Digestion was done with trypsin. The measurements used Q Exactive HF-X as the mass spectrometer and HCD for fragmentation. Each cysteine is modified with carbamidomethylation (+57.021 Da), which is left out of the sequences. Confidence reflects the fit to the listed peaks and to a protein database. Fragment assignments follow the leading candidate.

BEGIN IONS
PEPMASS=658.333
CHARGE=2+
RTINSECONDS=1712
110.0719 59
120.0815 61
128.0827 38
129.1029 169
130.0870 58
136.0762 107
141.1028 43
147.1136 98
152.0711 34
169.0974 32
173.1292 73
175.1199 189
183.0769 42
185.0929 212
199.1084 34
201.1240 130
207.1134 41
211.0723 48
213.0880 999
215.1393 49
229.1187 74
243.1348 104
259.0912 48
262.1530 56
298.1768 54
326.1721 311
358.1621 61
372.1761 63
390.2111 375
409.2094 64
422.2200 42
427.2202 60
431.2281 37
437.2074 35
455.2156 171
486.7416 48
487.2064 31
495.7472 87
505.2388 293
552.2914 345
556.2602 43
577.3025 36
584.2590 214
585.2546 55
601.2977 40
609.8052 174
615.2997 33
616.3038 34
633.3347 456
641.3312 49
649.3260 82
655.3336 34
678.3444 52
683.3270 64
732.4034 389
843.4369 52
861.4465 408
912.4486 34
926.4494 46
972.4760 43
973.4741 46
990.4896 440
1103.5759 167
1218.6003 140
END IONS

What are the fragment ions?
m/z 175.1199: y1 +R
m/z 262.1530: y2 +S
m/z 390.2111: y3 +Q
m/z 505.2388: y4 +D
m/z 633.3347: y5 +K
m/z 732.4034: y6 +V
m/z 861.4465: y7 +E
m/z 431.2281: y7²⁺
m/z 990.4896: y8 +E
m/z 495.7472: y8²⁺
m/z 1103.5759: y9 +I
m/z 552.2914: y9²⁺
m/z 1218.6003: y10 +D
m/z 609.8052: y10²⁺
m/z 213.0880: b2 +PD
m/z 326.1721: b3 +I
m/z 455.2156: b4 +E
m/z 584.2590: b5 +E
m/z 683.3270: b6 +V
m/z 926.4494: b8 +KD
m/z 616.3038: y5-NH3
m/z 843.4369: y7-H2O
m/z 422.2200: y7-H2O²⁺
m/z 972.4760: y8-H2O
m/z 486.7416: y8-H2O²⁺
m/z 437.2074: b4-H2O
m/z 185.0929: a2
m/z 298.1768: a3
m/z 427.2202: a4
m/z 556.2602: a5
m/z 655.3336: a6
m/z 649.3260: prec-H2O²⁺
m/z 201.1240: int(DI-CO)
m/z 215.1393: int(IE-CO)
m/z 229.1187: int(DI)
m/z 243.1348: int(IE)
m/z 259.0912: int(EE)
m/z 358.1621: int(DIE)
m/z 372.1761: int(IEE)
m/z 487.2064: int(DIEE)
m/z 973.4741: y8-H2O M+1

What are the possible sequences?
PDIEEVKDQSR (prob. 99%)

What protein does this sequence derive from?
Interferon regulatory factor 1 (IRF1, P10914), residues 89 to 99.